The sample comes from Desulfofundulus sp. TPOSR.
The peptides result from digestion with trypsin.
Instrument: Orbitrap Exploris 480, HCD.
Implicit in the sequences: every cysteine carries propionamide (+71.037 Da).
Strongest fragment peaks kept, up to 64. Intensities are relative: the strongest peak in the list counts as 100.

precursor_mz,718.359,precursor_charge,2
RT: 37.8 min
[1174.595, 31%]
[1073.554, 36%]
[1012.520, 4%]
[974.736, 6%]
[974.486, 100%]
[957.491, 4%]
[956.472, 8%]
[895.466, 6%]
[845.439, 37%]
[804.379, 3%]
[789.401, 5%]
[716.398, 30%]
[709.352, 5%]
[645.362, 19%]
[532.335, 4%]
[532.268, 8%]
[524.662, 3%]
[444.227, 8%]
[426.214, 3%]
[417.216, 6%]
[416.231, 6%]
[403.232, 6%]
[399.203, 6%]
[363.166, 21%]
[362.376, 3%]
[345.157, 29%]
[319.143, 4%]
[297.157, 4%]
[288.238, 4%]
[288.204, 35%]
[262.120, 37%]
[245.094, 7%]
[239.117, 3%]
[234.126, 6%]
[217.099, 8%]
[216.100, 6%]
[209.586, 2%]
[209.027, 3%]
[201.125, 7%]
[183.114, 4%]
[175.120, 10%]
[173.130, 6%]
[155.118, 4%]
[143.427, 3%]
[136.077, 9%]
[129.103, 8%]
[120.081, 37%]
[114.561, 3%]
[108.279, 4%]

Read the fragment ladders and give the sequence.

Precursor at m/z 718.359 and 2+, hence neutral mass 1434.703 Da.

y series | from C-terminus | start H2O + H+ (19.018):
y1 175.120: +156.102 = R
y2 288.204: +113.084 = L/I
y3 403.232: +115.028 = D
y4 532.268: +129.036 = E
y5 645.362: +113.094 = L/I
y6 716.398: +71.036 = A
y7 845.439: +129.041 = E
y8 974.486: +129.047 = E
y9 1073.554: +99.068 = V
y10 1174.595: +101.041 = T
From the last y ion to the intact peptide (MH+): 261.12 = a gap that fits F + N (order open)

b fragments, read from the N-terminus, starting with one proton (1.007):
b2 262.120: +261.113 = a gap that fits F + N (order open)
b3 363.166: +101.046 = T

Sequence with mass gaps: <261.113>TVEEALEDLR. Read L as L or I.

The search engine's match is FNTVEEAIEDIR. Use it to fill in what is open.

261.113 = FN (calculated 261.111)
Calculated mass 1434.699 Da; observed 1434.703 Da.

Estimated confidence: very high, 99%
Assignments:
y1 175.120
y2 288.204
y3 403.232
y4 532.268
y5 645.362
y6 716.398
y7 845.439
y8 974.486
y9 1073.554
y10 1174.595
b2 262.120
b3 363.166
y8-H2O 956.472
b2-NH3 245.094
b3-H2O 345.157
b4-H2O 444.227
a2 234.126
parent-H2O^2+ 709.352
int TV-CO 173.130
int TV-H2O 183.114
int TV 201.125
int NT 216.100
imm. F 120.081